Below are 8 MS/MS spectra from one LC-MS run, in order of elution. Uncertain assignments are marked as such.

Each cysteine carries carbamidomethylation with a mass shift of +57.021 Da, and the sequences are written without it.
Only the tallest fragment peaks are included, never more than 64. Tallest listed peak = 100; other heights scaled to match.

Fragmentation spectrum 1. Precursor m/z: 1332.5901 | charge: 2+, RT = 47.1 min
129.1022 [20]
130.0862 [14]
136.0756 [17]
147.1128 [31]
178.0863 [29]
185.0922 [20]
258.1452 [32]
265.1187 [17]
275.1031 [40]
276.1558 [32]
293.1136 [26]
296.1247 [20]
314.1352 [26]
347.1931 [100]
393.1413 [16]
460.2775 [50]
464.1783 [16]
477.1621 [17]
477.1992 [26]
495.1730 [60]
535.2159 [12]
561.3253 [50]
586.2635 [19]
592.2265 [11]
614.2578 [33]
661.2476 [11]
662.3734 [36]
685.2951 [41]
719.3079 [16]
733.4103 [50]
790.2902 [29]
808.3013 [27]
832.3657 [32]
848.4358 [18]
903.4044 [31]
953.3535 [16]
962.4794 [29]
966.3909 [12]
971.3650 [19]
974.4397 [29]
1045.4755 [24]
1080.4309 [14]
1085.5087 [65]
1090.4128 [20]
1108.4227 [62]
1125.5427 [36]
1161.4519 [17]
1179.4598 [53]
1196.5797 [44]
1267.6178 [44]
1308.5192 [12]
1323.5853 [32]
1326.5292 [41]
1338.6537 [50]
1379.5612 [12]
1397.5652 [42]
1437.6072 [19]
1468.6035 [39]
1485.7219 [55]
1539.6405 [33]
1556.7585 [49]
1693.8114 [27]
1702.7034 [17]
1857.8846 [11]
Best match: (+42.01)-YSSDPSEYHAFAAAYNDATTIAEK
Confidence: fairly confident
Theoretical neutral mass: 2663.1664 Da
Bonds covered: 20 of 23
Stretches of unproven order: Y1-S2, S3-D4, S6-E7
Peaks accounted for:
147.1128 y1
276.1558 y2
347.1931 y3
460.2775 y4
561.3253 y5
662.3734 y6
733.4103 y7
848.4358 y8
962.4794 y9
1125.5427 y10
1196.5797 y11
1267.6178 y12
1338.6537 y13
1485.7219 y14
1556.7585 y15
1693.8114 y16
1085.5087 y20 2+
293.1136 b2
495.1730 b4
592.2265 b5
808.3013 b7
971.3650 b8
1108.4227 b9
1179.4598 b10
1326.5292 b11
1397.5652 b12
1468.6035 b13
1539.6405 b14
1702.7034 b15
966.3909 b17 2+
129.1022 y1-H2O
130.0862 y1-NH3
258.1452 y2-H2O
275.1031 b2-H2O
477.1621 b4-H2O
661.2476 b6-H2O
790.2902 b7-H2O
953.3535 b8-H2O
1090.4128 b9-H2O
1161.4519 b10-H2O
1308.5192 b11-H2O
1379.5612 b12-H2O
178.0863 a1
265.1187 a2
1080.4309 a9
1323.5853 parent-H2O 2+
185.0922 int(PS)
296.1247 int(PSE-H2O)
314.1352 int(PSE)
393.1413 int(YND)
464.1783 int(AYND)
477.1992 int(PSEY)
614.2578 int(PSEYH)
685.2951 int(PSEYHA)
136.0756 immonium Y

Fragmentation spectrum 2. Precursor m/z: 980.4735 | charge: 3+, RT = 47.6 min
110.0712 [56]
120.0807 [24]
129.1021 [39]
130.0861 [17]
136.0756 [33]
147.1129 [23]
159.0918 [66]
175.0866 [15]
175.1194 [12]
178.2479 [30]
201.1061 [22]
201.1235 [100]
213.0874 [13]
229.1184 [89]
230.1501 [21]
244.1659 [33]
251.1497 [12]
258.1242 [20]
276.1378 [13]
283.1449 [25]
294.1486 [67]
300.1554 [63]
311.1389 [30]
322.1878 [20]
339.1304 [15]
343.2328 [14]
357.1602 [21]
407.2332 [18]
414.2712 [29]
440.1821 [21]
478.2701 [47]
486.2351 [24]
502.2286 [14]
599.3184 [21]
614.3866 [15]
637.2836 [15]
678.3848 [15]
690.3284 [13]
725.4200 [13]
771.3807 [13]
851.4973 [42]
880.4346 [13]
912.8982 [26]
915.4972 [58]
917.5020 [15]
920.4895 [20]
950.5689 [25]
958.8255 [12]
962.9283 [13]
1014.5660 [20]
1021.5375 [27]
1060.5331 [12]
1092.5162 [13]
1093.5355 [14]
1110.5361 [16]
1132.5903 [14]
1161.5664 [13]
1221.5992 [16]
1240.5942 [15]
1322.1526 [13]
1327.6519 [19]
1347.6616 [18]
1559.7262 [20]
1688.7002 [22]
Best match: DLAWIALHGPMGSPDPMQ(+0.98)TNQSIAIM(+15.99)K
Confidence: fairly confident
Theoretical neutral mass: 2938.4027 Da
Bonds covered: 10 of 26
Stretches of unproven order: D1-L2, A6-Q18, T19-Q21, S22-I23
Peaks accounted for:
147.1129 y1
294.1486 y2
407.2332 y3
478.2701 y4
678.3848 y6
1021.5375 y9
229.1184 b2
300.1554 b3
486.2351 b4
599.3184 b5
129.1021 y1-H2O
130.0861 y1-NH3
230.1501 y2-CH4SO
276.1378 y2-H2O
343.2328 y3-CH4SO
414.2712 y4-CH4SO
614.3866 y6-CH4SO
201.1235 a2
213.0874 int(PD)
251.1497 int(LH)
258.1242 int(AW)
322.1878 int(ALH)
110.0712 immonium H
159.0918 immonium W

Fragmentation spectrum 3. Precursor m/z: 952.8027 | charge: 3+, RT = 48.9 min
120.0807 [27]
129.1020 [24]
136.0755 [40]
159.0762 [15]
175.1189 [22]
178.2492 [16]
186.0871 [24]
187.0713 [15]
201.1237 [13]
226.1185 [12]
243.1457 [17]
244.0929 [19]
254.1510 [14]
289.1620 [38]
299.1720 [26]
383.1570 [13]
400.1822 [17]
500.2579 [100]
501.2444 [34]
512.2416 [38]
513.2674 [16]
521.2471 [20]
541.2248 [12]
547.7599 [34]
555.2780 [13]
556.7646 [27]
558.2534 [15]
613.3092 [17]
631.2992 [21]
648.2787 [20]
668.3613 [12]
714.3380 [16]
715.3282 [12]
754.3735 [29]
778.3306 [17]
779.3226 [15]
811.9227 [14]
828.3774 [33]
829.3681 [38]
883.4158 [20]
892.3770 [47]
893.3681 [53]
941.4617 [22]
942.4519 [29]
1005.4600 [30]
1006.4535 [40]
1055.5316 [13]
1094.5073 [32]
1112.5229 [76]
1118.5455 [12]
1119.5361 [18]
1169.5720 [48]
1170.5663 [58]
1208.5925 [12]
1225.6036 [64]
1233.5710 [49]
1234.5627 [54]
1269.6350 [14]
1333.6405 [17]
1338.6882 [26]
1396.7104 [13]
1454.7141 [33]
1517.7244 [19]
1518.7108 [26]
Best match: DAENKPVEGTAILGQVDILNMM(+15.99)PN(+0.98)NR
Confidence: fairly confident
Theoretical neutral mass: 2855.3793 Da
Bonds covered: 18 of 25
Stretches of unproven order: D1-A2, E3-K5, P6-V7, G9-T10, G14-Q15, P23-N24
Peaks accounted for:
175.1189 y1
289.1620 y2
501.2444 y4
648.2787 y5
779.3226 y6
893.3681 y7
1006.4535 y8
1119.5361 y9
1234.5627 y10
1333.6405 y11
1518.7108 y13
187.0713 b2
558.2534 b5
754.3735 b7
883.4158 b8
521.2471 b10 2+
1112.5229 b11
556.7646 b11 2+
1225.6036 b12
613.3092 b12 2+
1338.6882 b13
811.9227 b16 2+
829.3681 y7-CH4SO
942.4519 y8-CH4SO
1055.5316 y9-CH4SO
1170.5663 y10-CH4SO
1269.6350 y11-CH4SO
1454.7141 y13-CH4SO
541.2248 b5-NH3
512.2416 b10-H2O 2+
1094.5073 b11-H2O
547.7599 b11-H2O 2+
1208.5925 b12-NH3
1169.5720 b22-H2O 2+
159.0762 a2
186.0871 int(GQ)
243.1457 int(NK)
244.0929 int(EN)
299.1720 int(LGQ)
400.1822 int(GQVD)
555.2780 int(PVEGTA)

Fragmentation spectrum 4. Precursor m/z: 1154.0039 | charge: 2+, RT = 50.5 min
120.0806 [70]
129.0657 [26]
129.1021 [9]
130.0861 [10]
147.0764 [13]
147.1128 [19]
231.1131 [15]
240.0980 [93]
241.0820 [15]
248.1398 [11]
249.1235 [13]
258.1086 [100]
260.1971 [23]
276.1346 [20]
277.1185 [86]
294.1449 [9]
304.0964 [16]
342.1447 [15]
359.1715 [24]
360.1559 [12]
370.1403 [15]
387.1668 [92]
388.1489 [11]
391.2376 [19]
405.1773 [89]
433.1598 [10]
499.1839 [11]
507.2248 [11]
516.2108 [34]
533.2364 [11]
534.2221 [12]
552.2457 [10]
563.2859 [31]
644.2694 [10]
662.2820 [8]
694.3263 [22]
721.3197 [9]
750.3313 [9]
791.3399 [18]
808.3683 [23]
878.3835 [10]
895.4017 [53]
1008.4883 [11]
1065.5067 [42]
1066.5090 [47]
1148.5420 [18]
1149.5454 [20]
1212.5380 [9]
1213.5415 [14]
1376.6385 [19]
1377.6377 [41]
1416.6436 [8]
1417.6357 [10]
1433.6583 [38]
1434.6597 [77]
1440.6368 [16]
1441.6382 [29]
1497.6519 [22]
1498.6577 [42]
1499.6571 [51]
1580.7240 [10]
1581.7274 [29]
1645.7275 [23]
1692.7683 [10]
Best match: EQFEQFGPMM(+15.99)GLSNMGDMIK isolated at M+1
Confidence: fairly confident
Next best: EQFEQFGPM(+15.99)MGLSNMGDMIK isolated at M+1 [doubtful]
Theoretical neutral mass: 2304.9887 Da
Bonds covered: 16 of 19
Stretches of unproven order: E1-Q2, P8-M9, G16-D17
Peaks accounted for (first sequence):
147.1128 y1
260.1971 y2
391.2376 y3
563.2859 y5
694.3263 y6
808.3683 y7
895.4017 y8
1008.4883 y9
1065.5067 y10
1212.5380 y11
1440.6368 y13
1497.6519 y14
258.1086 b2
405.1773 b3
534.2221 b4
662.2820 b5
129.1021 y1-H2O
130.0861 y1-NH3
878.3835 y8-NH3
1148.5420 y11-CH4SO
1376.6385 y13-CH4SO
1433.6583 y14-CH4SO
1580.7240 y15-CH4SO
240.0980 b2-H2O
241.0820 b2-NH3
387.1668 b3-H2O
388.1489 b3-NH3
516.2108 b4-H2O
644.2694 b5-H2O
791.3399 b6-H2O
248.1398 int(QF-CO)
249.1235 int(FE-CO)
276.1346 int(QF)
277.1185 int(FE)
304.0964 int(MGD)
360.1559 int(DMI)
433.1598 int(GPMM(+15.99))
533.2364 int(QFEQ)
552.2457 int(FEQF)
120.0806 immonium F
1066.5090 y10 isotope
1149.5454 y11-CH4SO isotope
1213.5415 y11 isotope
1377.6377 y13-CH4SO isotope
1434.6597 y14-CH4SO isotope
1441.6382 y13 isotope
1498.6577 y14 isotope
1499.6571 y14 2nd isotope
1581.7274 y15-CH4SO isotope

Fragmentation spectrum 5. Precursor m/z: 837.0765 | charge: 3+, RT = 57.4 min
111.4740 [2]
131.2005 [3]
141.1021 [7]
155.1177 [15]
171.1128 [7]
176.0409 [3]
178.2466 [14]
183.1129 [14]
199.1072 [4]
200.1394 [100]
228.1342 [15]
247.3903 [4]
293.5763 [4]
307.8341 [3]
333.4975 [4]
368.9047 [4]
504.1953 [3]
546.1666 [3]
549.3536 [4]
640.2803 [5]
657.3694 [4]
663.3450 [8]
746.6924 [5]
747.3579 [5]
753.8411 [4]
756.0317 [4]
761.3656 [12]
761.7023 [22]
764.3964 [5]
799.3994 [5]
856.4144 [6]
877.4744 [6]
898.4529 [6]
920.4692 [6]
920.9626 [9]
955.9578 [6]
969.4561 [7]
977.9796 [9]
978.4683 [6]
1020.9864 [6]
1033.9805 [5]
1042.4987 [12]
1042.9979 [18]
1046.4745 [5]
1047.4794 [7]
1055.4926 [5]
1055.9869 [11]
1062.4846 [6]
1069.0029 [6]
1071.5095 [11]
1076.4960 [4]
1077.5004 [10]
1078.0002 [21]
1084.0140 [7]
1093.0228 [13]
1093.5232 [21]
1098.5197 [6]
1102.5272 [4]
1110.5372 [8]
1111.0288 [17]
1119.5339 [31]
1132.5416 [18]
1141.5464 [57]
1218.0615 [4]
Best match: NIPTEDLENLENLVLTPYQQK and a calcium ion in place of two protons (+37.947 Da), position not fixed by the fragments
Confidence: tentative
Peaks accounted for:
663.3450 y5
764.3964 y6
877.4744 y7
799.3994 y13 2+
920.4692 y15 2+
977.9796 y16 2+
1042.4987 y17 2+
1093.0228 y18 2+
1141.5464 y19 2+
761.3656 y19 3+
228.1342 b2
969.4561 y16-NH3 2+
1033.9805 y17-NH3 2+
1084.0140 y18-H2O 2+
1132.5416 y19-H2O 2+
200.1394 a2
171.1128 int(PT-CO)
199.1072 int(PT)
761.7023 y19 3+ isotope
920.9626 y15 2+ isotope
1042.9979 y17 2+ isotope
1093.5232 y18 2+ isotope

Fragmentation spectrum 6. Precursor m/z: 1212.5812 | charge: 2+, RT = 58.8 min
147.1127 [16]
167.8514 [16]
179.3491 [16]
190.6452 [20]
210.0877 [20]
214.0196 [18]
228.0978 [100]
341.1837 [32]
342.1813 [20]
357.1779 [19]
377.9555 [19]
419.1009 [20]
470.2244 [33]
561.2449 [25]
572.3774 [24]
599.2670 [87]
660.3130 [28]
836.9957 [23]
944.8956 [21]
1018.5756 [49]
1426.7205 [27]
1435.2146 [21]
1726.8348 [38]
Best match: (+42.01)-ANIEEVGAGDMYNPWYNVLVK
Confidence: doubtful
Peaks accounted for:
147.1127 y1
572.3774 y5
1018.5756 y8
1426.7205 y11
1726.8348 y15
228.0978 b2
341.1837 b3
470.2244 b4
599.2670 b5
210.0877 b2-H2O
357.1779 int(NIE)
561.2449 int(YNPW)
660.3130 int(PWYNV)

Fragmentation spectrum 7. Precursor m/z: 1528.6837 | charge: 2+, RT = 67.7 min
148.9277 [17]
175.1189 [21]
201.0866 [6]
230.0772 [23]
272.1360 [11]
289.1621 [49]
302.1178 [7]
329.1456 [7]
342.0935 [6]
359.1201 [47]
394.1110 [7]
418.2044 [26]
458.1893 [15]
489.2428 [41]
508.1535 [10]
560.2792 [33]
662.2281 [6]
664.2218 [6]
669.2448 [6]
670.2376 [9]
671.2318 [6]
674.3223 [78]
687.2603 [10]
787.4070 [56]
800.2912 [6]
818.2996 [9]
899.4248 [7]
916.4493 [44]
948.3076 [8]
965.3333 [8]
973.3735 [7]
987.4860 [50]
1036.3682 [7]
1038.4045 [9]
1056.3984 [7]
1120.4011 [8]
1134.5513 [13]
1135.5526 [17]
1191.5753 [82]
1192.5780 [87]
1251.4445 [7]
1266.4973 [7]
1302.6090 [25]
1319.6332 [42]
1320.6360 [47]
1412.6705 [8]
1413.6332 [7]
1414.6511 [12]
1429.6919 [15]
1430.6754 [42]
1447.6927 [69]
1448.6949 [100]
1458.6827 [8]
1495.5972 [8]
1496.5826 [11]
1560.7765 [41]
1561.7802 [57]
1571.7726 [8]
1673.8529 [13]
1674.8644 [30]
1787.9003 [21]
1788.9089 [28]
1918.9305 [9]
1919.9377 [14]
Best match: DNEVNDMM(+15.99)ATMNLIQQGFAEINAAENR isolated at M+1
Confidence: fairly confident
Theoretical neutral mass: 3054.3481 Da
Bonds covered: 24 of 26
Stretches of unproven order: D1-N2, N5-D6
Peaks accounted for:
175.1189 y1
289.1621 y2
418.2044 y3
489.2428 y4
560.2792 y5
674.3223 y6
787.4070 y7
916.4493 y8
987.4860 y9
1134.5513 y10
1191.5753 y11
1319.6332 y12
1447.6927 y13
1560.7765 y14
1673.8529 y15
1787.9003 y16
1918.9305 y17
230.0772 b2
359.1201 b3
458.1893 b4
687.2603 b6
818.2996 b7
965.3333 b8
1036.3682 b9
1495.5972 b13
272.1360 y2-NH3
899.4248 y8-NH3
1302.6090 y12-NH3
1429.6919 y13-H2O
1430.6754 y13-NH3
342.0935 b3-NH3
669.2448 b6-H2O
670.2376 b6-NH3
800.2912 b7-H2O
948.3076 b8-NH3
1120.4011 b10-NH3
201.0866 int(AE)
329.1456 int(VND)
394.1110 int(DMM(+15.99))
508.1535 int(NDMM(+15.99))
1135.5526 y10 isotope
1192.5780 y11 isotope
1320.6360 y12 isotope
1448.6949 y13 isotope
1561.7802 y14 isotope
1674.8644 y15 isotope
1788.9089 y16 isotope
1919.9377 y17 isotope

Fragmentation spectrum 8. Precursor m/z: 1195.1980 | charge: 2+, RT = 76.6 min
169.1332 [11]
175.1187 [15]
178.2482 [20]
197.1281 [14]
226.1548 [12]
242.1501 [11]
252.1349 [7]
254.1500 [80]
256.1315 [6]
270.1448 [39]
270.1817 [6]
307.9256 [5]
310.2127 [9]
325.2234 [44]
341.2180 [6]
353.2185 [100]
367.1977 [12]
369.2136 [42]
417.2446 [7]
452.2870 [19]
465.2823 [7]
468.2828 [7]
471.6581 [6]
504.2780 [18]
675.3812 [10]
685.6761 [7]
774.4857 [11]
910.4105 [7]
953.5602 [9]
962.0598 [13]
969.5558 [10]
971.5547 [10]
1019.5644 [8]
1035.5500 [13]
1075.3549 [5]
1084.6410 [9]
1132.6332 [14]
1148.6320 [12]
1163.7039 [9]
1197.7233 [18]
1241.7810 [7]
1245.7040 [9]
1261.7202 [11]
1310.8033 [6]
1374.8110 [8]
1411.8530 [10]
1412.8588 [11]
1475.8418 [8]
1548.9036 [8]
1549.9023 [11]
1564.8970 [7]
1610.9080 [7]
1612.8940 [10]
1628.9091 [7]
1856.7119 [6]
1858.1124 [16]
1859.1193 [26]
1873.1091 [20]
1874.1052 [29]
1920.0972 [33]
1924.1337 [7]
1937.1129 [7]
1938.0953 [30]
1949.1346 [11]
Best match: (+42.01)-GGIVVPVIHTLLLTVLAM(+15.99)SIER
Confidence: fairly confident
Theoretical neutral mass: 2388.3814 Da
Bonds covered: 12 of 21
Stretches of unproven order: G1-I3, P6-I8, T14-M18, I20-E21
Peaks accounted for:
175.1187 y1
417.2446 y3
504.2780 y4
1035.5500 y9
1148.6320 y10
1261.7202 y11
1374.8110 y12
1475.8418 y13
1612.8940 y14
270.1448 b3
369.2136 b4
468.2828 b5
971.5547 y9-CH4SO
1084.6410 y10-CH4SO
1197.7233 y11-CH4SO
1310.8033 y12-CH4SO
1411.8530 y13-CH4SO
1548.9036 y14-CH4SO
1858.1124 y17-CH4SO
252.1349 b3-H2O
242.1501 a3
341.2180 a4
270.1817 int(GIV)
310.2127 int(PVI)
465.2823 int(IHTL)
1412.8588 y13-CH4SO isotope
1549.9023 y14-CH4SO isotope
1859.1193 y17-CH4SO isotope

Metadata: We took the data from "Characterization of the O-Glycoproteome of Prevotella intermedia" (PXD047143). The sample is from Prevotella intermedia ATCC 25611 = DSM 20706. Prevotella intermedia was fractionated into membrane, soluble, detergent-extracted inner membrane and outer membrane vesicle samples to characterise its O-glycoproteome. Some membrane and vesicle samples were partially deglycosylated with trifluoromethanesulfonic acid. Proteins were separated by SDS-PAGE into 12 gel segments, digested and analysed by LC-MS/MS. The sample: strain: ATCC 25611. The sample was digested using trypsin. Mass spectrometer: Orbitrap Fusion Lumos.